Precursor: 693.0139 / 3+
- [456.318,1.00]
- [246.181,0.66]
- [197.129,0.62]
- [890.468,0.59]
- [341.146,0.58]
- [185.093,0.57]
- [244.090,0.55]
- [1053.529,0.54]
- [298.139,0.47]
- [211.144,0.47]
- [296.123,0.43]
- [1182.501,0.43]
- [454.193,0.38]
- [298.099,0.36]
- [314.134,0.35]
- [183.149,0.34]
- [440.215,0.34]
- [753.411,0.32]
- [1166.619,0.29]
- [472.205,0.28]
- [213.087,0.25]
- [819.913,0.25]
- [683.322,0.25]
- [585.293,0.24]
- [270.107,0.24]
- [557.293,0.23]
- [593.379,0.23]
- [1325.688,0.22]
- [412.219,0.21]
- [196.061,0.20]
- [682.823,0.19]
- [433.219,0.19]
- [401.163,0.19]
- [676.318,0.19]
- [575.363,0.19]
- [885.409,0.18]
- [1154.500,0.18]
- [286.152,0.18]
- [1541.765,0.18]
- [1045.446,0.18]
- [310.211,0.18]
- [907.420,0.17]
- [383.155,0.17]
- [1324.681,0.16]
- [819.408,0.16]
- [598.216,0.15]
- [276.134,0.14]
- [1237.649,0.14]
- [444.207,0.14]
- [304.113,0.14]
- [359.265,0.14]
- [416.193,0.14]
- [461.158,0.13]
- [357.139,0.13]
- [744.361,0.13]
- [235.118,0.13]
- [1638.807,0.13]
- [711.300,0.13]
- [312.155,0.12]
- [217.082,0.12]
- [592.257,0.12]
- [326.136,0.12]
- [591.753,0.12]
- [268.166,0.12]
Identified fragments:
  244.090 b3
  246.181 y2
  270.107 GDP internal
  296.123 PSE-H2O internal
  304.113 SES internal
  310.211 PIV internal
  312.155 DPV internal
  314.134 PSE internal
  341.146 b4
  359.265 y3
  412.219 a5
  440.215 b5
  456.318 y4
  461.158 YHC[+57.0215] internal
  472.205 PSESA internal
  593.379 y5
  598.216 YHC[+57.0215]H internal
  753.411 y6
  819.408 y14++
  819.913 y14++ iso1
  890.468 y7
  907.420 b17-H2O++
  1053.529 y8
  1166.619 y9
  1237.649 y10
  1324.681 y11
  1325.688 y11 iso1
Candidate peptides:
1. AGDPVPSESALYHC[+57.0215]HPIVK [near certain]
Mods: carbamidomethylation on C14; Elemental formula: C92H141N25O28S; Calculated monoisotopic mass: 2076.0099 Da; Precursor mass error: +4.8 ppm; Bonds covered: 13 of 18; Measured neutral mass: 2076.020 Da

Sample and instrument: Source species: Leishmania mexicana MHOM/GT/2001/U1103. Promastigotes extracted with 1% octylglucoside, then 1M NaCl; flagellar skeletons purified by sucrose gradient centrifugation; FASP tryptic digestion; LC-MS/MS on Q Exactive; label-free quantitation (SINQ). The proteins underwent trypsin digestion. The instrument was Q Exactive, and the fragmentation method was HCD.